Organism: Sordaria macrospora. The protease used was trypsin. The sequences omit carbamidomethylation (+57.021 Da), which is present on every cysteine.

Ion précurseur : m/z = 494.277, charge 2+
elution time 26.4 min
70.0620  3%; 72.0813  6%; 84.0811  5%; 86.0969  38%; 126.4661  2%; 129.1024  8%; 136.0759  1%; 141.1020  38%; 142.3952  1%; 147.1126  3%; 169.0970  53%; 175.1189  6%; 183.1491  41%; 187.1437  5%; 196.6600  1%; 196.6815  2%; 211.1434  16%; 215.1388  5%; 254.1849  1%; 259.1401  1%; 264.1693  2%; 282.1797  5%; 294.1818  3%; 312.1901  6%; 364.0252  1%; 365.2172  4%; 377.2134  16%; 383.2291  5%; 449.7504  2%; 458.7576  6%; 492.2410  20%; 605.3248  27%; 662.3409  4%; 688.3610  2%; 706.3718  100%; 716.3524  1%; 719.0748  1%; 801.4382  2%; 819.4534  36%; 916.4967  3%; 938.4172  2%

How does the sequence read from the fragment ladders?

The precursor at m/z 494.277, charge 2+, has a neutral mass of 986.539 Da.

y ladder, starting at 19.018 for water plus a proton, read from the C-terminus:
y1 175.1189: +156.1011 = R
y3 377.2134: +202.0945 = a gap that may be A + M, or T + T (this step gives no order)
y4 492.2410: +115.0276 = D
y5 605.3248: +113.0838 = L/I
y6 706.3718: +101.0470 = T
y7 819.4534: +113.0816 = L/I
Beyond the last y ion, up to the whole peptide (MH+): 168.09 = a gap that may be A + P (this step gives no order)

b series from the N-terminal end, starting value H+ (1.007):
b2 169.0970: +168.0897 = a gap that may be A + P (this step gives no order)
b3 282.1797: +113.0827 = L/I
b4 383.2291: +101.0494 = T

Result: <gap 168.0897>LTLD<gap 202.0945>R, incomplete where a mass is shown. L is written for L/I.

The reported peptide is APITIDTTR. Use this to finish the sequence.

168.0897 = AP (calculated 168.090)
202.0945 = TT (calculated 202.095)
Its calculated mass is 986.540 Da, and the precursor gives 986.539.

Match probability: 0.99
What each peak is:
175.12 y1
377.21 y3
492.24 y4
605.32 y5
706.37 y6
819.45 y7
458.76 y8^2
169.10 b2
282.18 b3
383.23 b4
259.14 y2-17
688.36 y6-18
801.44 y7-18
449.75 y8-18^2
264.17 b3-18
365.22 b4-18
141.10 a2
254.18 a3
183.15 int PI-28
187.14 int IT-28
211.14 int PI
215.14 int IT
294.18 int PIT-18
312.19 int PIT
86.10 Imm-L/I